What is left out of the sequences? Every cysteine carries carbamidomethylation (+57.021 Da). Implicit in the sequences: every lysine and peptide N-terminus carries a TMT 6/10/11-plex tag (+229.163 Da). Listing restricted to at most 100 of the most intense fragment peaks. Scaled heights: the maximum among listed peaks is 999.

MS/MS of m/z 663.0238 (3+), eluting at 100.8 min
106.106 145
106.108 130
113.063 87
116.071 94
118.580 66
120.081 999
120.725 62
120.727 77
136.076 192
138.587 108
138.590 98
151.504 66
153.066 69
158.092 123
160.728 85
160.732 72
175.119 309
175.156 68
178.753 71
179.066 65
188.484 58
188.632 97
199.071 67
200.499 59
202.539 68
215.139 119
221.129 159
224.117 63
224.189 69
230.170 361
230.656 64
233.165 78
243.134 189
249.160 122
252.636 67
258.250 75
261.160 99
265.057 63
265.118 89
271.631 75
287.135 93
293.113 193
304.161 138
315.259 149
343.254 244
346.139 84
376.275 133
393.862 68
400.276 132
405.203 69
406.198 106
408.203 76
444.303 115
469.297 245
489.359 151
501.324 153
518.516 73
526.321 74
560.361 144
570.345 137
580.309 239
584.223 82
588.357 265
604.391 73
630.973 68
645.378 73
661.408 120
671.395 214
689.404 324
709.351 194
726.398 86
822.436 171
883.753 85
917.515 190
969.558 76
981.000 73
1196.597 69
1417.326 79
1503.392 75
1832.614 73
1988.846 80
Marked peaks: 175.119 is y1 +R, 304.161 is y2 +E, 580.309 is y4 +YI, 709.351 is y5 +E, 822.436 is y6 +L, 343.254 is b1 +L, 444.303 is b2 +T, 501.324 is b3 +G, 588.357 is b4 +S, 689.404 is b5 +T, 917.515 is b7 +LD, 158.092 is y1-NH3, 287.135 is y2-NH3, 570.345 is b4-H2O, 671.395 is b5-H2O, 315.259 is a1, 560.361 is a4, 661.408 is a5, 215.139 is internal TL, 233.165 is internal FL-CO, 243.134 is internal LE, 261.160 is internal FL, 265.118 is internal EY-CO, 293.113 is internal EY, 406.198 is internal LEY, 120.081 is imm(F), 136.076 is imm(Y), 230.170 is cleaved tag
Top hit: LTGSTLDTFLEYIER
Probability: 0.99
Modified residues: only the fixed ones
Elemental formula: C87[13C]4H144N19[15N]O29
Theoretical neutral mass: 1986.0513 Da
Bond coverage: 11 of 14
Observed mass: 1986.050 Da
Order taken from the database: L6-D7, T8-F9, Y12-I13

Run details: Sample species: Drosophila melanogaster. Digest: trypsin. Fragmented by HCD.